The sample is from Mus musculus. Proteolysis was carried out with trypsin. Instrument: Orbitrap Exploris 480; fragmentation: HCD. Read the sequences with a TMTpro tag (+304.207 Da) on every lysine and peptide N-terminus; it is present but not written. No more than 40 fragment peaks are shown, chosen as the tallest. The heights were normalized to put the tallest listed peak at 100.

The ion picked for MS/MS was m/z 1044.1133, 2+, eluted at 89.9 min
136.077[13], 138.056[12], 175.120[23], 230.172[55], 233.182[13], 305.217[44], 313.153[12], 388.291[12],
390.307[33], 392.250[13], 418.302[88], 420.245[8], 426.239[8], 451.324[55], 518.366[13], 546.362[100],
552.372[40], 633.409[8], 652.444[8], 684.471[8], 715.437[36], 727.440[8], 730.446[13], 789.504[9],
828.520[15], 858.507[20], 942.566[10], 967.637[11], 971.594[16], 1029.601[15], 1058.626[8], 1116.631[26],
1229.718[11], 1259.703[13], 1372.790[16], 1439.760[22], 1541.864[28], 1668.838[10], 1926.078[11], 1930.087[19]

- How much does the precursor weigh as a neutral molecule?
  Neutral mass: 2086.212 Da; formula: (m/z − 1.00728) × 2.

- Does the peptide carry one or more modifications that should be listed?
  No reportable modification.

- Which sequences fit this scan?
  LQPSQLSSNLYTK - secure, 99%

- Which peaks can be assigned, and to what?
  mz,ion
546.362,b2
418.302,b1
451.324,y1
305.217,cleaved tag
552.372,y2
715.437,y3
390.307,a1
1541.864,y11
1116.631,y7
858.507,b5
1372.790,b10
971.594,b6
1029.601,y6
828.520,y4
1259.703,b9
730.446,b4
136.077,Imm-Y
518.366,a2
313.153,QPS internal
1229.718,y8
942.566,y5
1058.626,b7
426.239,PSQL internal

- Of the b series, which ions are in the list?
  b1, b2, b4, b5, b6, b7, b9 and b10.

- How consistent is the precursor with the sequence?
  The calculated m/z is 1044.1033, so the error is +9.6 ppm.

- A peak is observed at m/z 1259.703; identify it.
  m/z 1259.703, ion b9, the first 9 residues (LQPSQLSSN), charge 1+.